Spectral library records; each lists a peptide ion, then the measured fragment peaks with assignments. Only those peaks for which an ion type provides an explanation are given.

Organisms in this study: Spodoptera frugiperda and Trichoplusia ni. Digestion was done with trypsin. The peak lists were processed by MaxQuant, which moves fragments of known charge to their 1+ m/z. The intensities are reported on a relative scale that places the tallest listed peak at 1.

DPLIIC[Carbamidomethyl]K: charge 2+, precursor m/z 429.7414
BEGIN PEAKS
129.103|0.40 [y1-H2O]
130.087|0.30 [y1-NH3]
133.043|0.21 [imm C(cam)]
147.113|0.42 [y1]
185.092|0.18 [a2]
213.087|0.56 [b2]
289.133|0.08 [y2-H2O]
307.144|0.40 [y2]
308.161|0.15 [b3-H2O]
326.171|1.00 [b3]
420.231|0.34 [y3]
439.255|0.36 [b4]
533.312|0.23 [y4]
646.394|0.05 [y5]
743.450|0.13 [y6]
END PEAKS
Conf.: very high

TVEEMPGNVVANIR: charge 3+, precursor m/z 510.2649
BEGIN PEAKS
173.129|0.52 [a2]
175.119|0.17 [y1]
186.088|0.05 [int AN]
201.123|0.25 [b2]
259.094|0.08 [int EE]
269.124|0.25 [int PGN]
368.191|0.06 [int PGNV]
385.222|0.05 [y3-NH3]
459.207|0.19 [b4]
470.274|0.10 [y9++]
473.284|0.98 [y4]
572.349|1.00 [y5]
671.424|0.13 [y6]
939.531|0.09 [y9]
END PEAKS
Conf.: very high

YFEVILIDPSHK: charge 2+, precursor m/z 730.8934
BEGIN PEAKS
120.081|0.24 [imm F]
129.102|0.04 [y1-H2O]
136.076|0.35 [imm Y]
147.112|0.06 [y1]
201.123|0.07 [int EV-CO]
229.116|0.05 [int EV]
277.118|0.12 [int FE]
283.145|0.66 [a2]
311.138|0.53 [b2]
376.187|0.05 [int FEV]
440.180|0.55 [b3]
468.257|1.00 [y4]
539.249|0.08 [b4]
583.286|0.26 [y5]
696.371|0.20 [y6]
809.450|0.44 [y7]
922.538|0.62 [y8]
1021.601|0.35 [y9]
1150.652|0.32 [y10]
END PEAKS
Conf.: very high

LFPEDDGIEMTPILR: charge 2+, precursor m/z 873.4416
BEGIN PEAKS
120.081|0.16 [imm F]
175.119|0.18 [y1]
199.107|0.20 [int TP]
227.102|0.38 [int PE]
233.166|0.19 [a2]
342.132|0.18 [int PED]
457.155|0.16 [int PEDD]
498.340|0.20 [y4]
599.390|0.11 [y5]
730.432|0.14 [y6]
743.365|0.43 [y13++]
859.469|1.00 [y7]
1029.575|0.87 [y9]
1144.601|0.18 [y10]
1259.630|0.90 [y11]
1388.665|0.20 [y12]
1485.711|0.50 [y13]
END PEAKS
Conf.: very high

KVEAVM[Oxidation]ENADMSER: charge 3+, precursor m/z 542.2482
BEGIN PEAKS
175.119|0.12 [y1]
277.086|0.12 [int M[Oxidation]E]
300.157|0.05 [int VEA]
304.162|0.06 [y2]
337.682|0.12 [b6++]
357.217|0.05 [b3]
391.193|0.38 [y3]
428.248|0.13 [b4]
494.745|0.04 [b9++]
499.324|0.14 [a5]
522.234|0.79 [y4]
527.318|0.97 [b5]
610.360|0.07 [b6-CH4SO]
637.260|1.00 [y5]
674.357|0.25 [b6]
708.300|0.73 [y6]
803.397|0.05 [b7]
805.318|0.06 [y7-NH3]
822.344|0.25 [y7]
917.437|0.04 [b8]
918.440|0.05 [b8 13C]
934.362|0.25 [y8-NH3]
951.380|0.39 [y8]
1103.512|0.05 [b10]
END PEAKS
Conf.: very high

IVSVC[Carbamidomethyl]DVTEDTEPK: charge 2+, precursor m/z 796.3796
BEGIN PEAKS
147.113|0.05 [y1]
185.165|0.82 [a2]
213.161|0.46 [b2]
244.165|0.41 [y2]
276.067|0.10 [int C[Carbamidomethyl]D]
282.182|0.23 [b3-H2O]
300.193|0.25 [b3]
346.126|0.08 [int TED]
355.198|0.10 [y3-H2O]
375.132|0.10 [int VC[Carbamidomethyl]D]
474.257|0.14 [y4]
718.320|0.09 [y6]
819.375|0.45 [y7]
918.430|0.10 [y8]
1033.468|0.40 [y9]
1193.499|1.00 [y10]
1292.585|0.13 [y11]
1379.589|0.43 [y12]
END PEAKS
Conf.: very high